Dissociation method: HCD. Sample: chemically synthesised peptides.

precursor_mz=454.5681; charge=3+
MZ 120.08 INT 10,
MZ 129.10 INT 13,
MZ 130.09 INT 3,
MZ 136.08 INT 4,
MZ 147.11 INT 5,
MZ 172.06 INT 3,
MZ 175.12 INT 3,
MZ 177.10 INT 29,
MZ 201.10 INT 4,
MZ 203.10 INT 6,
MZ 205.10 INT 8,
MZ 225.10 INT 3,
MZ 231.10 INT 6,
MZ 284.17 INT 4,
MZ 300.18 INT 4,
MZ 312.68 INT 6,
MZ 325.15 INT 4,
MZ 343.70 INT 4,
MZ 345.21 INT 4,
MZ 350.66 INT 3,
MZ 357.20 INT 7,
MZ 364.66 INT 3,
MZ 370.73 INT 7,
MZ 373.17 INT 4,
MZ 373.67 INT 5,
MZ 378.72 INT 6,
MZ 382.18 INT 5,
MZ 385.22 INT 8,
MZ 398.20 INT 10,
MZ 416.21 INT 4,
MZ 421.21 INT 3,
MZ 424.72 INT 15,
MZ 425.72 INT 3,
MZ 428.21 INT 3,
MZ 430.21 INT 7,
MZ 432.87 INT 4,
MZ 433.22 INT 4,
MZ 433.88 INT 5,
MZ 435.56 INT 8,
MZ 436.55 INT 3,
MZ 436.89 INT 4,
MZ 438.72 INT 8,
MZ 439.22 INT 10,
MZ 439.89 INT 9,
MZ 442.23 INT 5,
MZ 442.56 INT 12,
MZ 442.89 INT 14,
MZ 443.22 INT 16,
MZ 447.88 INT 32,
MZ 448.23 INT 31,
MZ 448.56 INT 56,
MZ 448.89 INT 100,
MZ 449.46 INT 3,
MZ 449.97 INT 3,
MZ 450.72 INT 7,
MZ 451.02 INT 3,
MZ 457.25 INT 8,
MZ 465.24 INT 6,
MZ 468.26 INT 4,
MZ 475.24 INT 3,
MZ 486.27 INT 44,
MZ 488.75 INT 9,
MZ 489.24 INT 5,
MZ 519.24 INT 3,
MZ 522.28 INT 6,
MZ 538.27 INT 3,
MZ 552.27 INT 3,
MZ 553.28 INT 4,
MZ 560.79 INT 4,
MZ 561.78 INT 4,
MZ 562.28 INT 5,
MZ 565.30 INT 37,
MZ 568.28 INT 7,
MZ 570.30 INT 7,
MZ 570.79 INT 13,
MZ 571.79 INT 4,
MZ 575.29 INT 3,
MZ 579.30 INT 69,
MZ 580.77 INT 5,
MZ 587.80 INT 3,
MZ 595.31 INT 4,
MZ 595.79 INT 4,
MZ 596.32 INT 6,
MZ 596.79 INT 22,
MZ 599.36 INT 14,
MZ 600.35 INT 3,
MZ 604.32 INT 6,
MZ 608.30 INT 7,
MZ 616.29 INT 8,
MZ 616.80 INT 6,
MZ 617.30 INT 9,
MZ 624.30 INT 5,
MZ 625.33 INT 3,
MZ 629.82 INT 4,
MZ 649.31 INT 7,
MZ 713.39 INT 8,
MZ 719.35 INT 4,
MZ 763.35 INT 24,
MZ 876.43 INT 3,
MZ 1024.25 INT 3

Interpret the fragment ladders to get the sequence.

The precursor has m/z 454.5681 and charge 3+, which gives a neutral mass of 1360.682 Da.

In the y series, reading runs from the C-terminus and begins at water plus a proton (19.018):
y1 147.11: +128.09 = K
y2 284.17: +137.06 = H
y3 385.22: +101.05 = T
y4 486.27: +101.05 = T
y5 599.36: +113.09 = L/I
y6 713.39: +114.03 = N
Difference between MH+ and the last y ion: 648.30 = a gap that this step does not resolve

The b ladder begins at 1.007 (a proton) and is read from the N-terminus:
b2 205.10: +204.09 = a gap that may be F + G (this step gives no order)
b4 475.24: +270.14 = a gap that may be N + R (this step gives no order)
b6 649.31: +174.07 = a mass that would fit S + S
b7 763.35: +114.04 = N
b8 876.43: +113.08 = L/I

That gives {204.09}{270.14}{174.07}NLTTHK; these steps do not settle the rest. L stands for leucine or isoleucine, which have the same mass.

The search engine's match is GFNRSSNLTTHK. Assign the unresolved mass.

- GF: calculated 204.090, observed 204.09
- NR: calculated 270.144, observed 270.14
- SS: calculated 174.064, observed 174.07
Total: 1360.685 Da calculated, 1360.682 Da from the precursor.

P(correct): 0.99
Assignments: 147.11 (y1), 284.17 (y2), 385.22 (y3), 486.27 (y4), 599.36 (y5), 300.18 (y5(2+)), 713.39 (y6), 357.20 (y6(2+)), 522.28 (y9(2+)), 579.30 (y10(2+)), 435.56 (y11(3+)), 205.10 (b2), 475.24 (b4), 649.31 (b6), 325.15 (b6(2+)), 763.35 (b7), 382.18 (b7(2+)), 876.43 (b8), 438.72 (b8(2+)), 489.24 (b9(2+)), 608.30 (b11(2+)), 129.10 (y1-H2O), 130.09 (y1-NH3), 468.26 (y4-H2O), 570.30 (y10-H2O(2+)), 570.79 (y10-NH3(2+)), 373.17 (b7-H2O(2+)), 373.67 (b7-NH3(2+)), 430.21 (b8-NH3(2+)), 177.10 (a2), 448.56 (precursor-H2O(3+)), 448.89 (precursor-NH3(3+)), 203.10 (internal TT), 120.08 (F immonium)